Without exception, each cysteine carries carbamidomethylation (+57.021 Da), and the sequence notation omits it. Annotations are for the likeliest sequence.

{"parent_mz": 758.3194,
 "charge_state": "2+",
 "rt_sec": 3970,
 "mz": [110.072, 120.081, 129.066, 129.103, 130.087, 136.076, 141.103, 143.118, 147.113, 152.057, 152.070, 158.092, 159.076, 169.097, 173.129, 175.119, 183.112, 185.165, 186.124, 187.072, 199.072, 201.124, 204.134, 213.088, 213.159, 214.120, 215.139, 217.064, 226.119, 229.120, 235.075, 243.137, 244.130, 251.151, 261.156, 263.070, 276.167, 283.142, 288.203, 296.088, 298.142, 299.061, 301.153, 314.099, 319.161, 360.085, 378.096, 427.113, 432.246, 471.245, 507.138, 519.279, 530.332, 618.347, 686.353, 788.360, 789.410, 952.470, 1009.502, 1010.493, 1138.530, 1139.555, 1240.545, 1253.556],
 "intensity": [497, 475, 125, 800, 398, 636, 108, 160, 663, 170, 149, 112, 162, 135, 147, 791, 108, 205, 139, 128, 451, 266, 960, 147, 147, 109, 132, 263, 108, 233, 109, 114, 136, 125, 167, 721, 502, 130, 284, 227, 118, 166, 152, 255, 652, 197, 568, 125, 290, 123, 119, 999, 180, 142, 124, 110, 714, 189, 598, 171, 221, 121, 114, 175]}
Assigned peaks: 147.11 is y(1) +K, 204.13 is y(2) +G, 319.16 is y(3) +D, 432.25 is y(4) +L, 519.28 is y(5) +S, 618.35 is y(6) +V, 789.41 is y(8) +GN, 952.47 is y(9) +Y, 1009.50 is y(10) +G, 1138.53 is y(11) +E, 1253.56 is y(12) +D, 263.07 is b(2) +M(ox)D, 378.10 is b(3) +D, 507.14 is b(4) +E, 129.10 is y(1)-H2O, 130.09 is y(1)-NH3, 186.12 is y(2)-H2O, 301.15 is y(3)-H2O, 199.07 is b(2)-CH4SO, 314.10 is b(3)-CH4SO, 360.09 is b(3)-H2O, 235.08 is a(2), 159.08 is int EG-CO, 173.13 is int SL-CO, 183.11 is int SL-H2O, 187.07 is int EG, 201.12 is int SL, 214.12 is int NV, 229.12 is int LD, 136.08 is imm Y
Proposed sequence: M(ox)DDEGYGNVSLDGK [confident]
Calculated mass: 1514.6195 Da
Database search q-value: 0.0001
From protein: N-alpha-acetyltransferase 16, NatA auxiliary subunit (hpo-29, Q8WTL6)
Measured neutral mass: 1514.624 Da

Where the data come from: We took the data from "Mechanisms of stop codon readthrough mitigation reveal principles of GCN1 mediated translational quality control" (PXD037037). Species in the dataset: Caenorhabditis elegans and Homo sapiens. Enzyme: trypsin. Instrument used: Q Exactive HF. Fragmentation used: HCD.